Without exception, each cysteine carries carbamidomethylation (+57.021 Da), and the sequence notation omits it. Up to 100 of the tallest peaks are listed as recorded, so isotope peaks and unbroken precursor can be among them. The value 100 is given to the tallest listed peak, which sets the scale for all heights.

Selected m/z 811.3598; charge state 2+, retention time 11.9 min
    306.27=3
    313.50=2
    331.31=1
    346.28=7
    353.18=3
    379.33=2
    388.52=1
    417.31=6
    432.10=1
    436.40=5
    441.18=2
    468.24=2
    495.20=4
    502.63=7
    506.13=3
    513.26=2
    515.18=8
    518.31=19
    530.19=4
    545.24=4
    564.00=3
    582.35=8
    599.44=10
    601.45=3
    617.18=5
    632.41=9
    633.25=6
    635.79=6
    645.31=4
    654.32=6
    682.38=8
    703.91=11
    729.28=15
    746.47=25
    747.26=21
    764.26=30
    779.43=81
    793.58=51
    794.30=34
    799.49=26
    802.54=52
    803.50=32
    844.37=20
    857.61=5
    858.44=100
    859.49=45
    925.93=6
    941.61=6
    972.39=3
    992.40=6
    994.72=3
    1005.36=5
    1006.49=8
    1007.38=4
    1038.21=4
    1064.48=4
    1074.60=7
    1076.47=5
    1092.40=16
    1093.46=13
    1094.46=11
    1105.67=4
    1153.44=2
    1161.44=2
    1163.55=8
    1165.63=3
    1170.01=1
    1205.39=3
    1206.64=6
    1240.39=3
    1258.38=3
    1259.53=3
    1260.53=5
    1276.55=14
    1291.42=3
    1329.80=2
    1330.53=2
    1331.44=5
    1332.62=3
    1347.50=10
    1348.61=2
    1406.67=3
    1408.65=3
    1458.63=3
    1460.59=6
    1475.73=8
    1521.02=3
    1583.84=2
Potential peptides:
1) NTDQASM[+15.9949]PENTAAQK	near certain
Modifications: oxidation on M7 | Theoretical neutral mass: 1620.7050 Da | Precursor error: +0.1 ppm | Backbone bonds with an ion: 11 of 14 | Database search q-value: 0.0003 | Neutral mass: 1620.705 Da | Residues the ladder does not order: N1-T2, D3-Q4, P8-E9
Ion assignments:
346.28  y3
417.31  y4
441.18  b4-H2O
513.26  b5-NH3
518.31  y5
530.19  b5
582.35  y11^2
617.18  b6
632.41  y6
703.91  y13^2
764.26  b7
802.54  p-H2O^2
844.37  b8-NH3
858.44  y8
859.49  y8 M+1
972.39  b9-H2O
1076.47  a10
1092.40  y10
1093.46  y10 M+1
1163.55  y11
1205.39  b11
1276.55  b12
1330.53  b13-NH3
1347.50  b13
1348.61  b13 M+1
1406.67  y13
1458.63  b14-NH3
1475.73  b14

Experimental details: The sample under study is from Xenopus laevis. Sample details: material: oocytes; extract: glutathione pull-down, in-gel tryptic digest. The sample was digested using trypsin. The instrument was LTQ Orbitrap Velos. Fragment m/z values are accurate only to about 0.5.